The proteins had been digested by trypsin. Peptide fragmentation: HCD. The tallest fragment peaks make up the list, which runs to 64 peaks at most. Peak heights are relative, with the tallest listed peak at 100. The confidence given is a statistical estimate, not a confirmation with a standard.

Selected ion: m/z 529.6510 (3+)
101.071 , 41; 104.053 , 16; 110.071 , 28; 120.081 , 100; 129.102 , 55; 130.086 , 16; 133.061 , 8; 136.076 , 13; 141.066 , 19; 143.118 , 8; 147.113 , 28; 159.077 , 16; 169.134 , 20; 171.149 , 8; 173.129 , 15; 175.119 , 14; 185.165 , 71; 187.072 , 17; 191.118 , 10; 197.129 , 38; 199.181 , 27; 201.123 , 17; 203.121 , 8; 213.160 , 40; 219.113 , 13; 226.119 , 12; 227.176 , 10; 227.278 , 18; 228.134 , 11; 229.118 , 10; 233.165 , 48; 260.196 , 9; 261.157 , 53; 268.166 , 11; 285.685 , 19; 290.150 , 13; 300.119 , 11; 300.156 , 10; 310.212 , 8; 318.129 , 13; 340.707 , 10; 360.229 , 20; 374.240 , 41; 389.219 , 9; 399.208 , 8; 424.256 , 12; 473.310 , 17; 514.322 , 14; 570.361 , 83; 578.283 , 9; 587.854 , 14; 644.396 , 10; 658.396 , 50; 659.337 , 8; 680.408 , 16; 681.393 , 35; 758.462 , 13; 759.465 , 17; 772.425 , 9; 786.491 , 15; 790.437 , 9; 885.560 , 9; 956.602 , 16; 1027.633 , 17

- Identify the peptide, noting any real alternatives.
  ADIIFAAVKPGIMIK [confident, 99%]

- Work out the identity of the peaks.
  imm M 104.053 | imm F 120.081 | y1-H2O 129.102 | y1-NH3 130.086 | y1 147.113 | a2 159.077 | b2 187.072 | y2 260.196 | int. PGI 268.166 | int. FAA 290.150 | b3 300.156 | int. FAAV 389.219 | int. PGIM 399.208 | y10 2+ 514.322 | y11 2+ 587.854 | y12 2+ 644.396 | y6 658.396 | y7 786.491 | y8 885.560 | y9 956.602 | y10 1027.633

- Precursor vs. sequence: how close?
  Compared with the calculated m/z (529.6495), the error amounts to +2.9 ppm.

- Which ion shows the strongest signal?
  What appears at m/z 120.081 is imm F, namely the immonium ion of phenylalanine.

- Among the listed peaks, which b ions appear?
  b2 and b3.

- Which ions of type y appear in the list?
  y1, y2, y6, y7, y8, y9, y10, y11 and y12.